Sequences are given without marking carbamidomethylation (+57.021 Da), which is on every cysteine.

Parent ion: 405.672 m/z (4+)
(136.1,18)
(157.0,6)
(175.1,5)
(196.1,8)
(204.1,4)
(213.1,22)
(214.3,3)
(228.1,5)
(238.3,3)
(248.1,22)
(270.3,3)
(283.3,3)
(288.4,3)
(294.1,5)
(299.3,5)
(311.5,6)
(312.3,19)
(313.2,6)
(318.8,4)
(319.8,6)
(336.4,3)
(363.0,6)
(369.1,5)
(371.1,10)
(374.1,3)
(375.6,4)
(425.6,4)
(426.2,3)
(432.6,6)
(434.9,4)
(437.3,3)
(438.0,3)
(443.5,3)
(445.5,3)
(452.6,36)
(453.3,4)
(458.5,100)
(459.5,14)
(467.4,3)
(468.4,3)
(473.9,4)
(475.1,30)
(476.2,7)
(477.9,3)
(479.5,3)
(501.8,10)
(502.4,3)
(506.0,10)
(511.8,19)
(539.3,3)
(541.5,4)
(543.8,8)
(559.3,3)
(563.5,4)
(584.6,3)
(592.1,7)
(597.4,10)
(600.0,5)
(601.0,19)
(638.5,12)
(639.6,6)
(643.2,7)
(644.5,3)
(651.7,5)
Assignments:
136.1 → Imm-Y
175.1 → y(1)
248.1 → b(2)
312.3 → y(2)
458.5 → y(10)+++
475.1 → y(6)++ or y(3)
511.8 → y(11)+++
601.0 → y(8)++
638.5 → y(4)
639.6 → y(4) isotope
Peptide: SCATDHFYYYHR
P(correct): 99%
Modifications: only the fixed ones; Chemical formula: C73H94N20O21S; Calculated monoisotopic mass: 1618.6623 Da; Intensity explained: 44%; Bond coverage: 6 of 11; Observed mass: 1618.659 Da; Stretches of unproven order: A3-T4, D5-Y8

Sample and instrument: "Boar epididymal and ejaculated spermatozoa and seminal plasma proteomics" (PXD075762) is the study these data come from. In terms of species, the sample is from Sus scrofa domesticus. Recorded for this sample: strain: Pietrain; material: epididymal spermatozoa; health: mature fertile; fraction: gel band 16; extract: SDS extraction, SDS-PAGE in-gel tryptic digest. The digesting enzyme was trypsin. Peptides were fragmented with CID and the spectra were recorded on LTQ Orbitrap Velos. The fragment scans are low resolution (about ±0.5 m/z).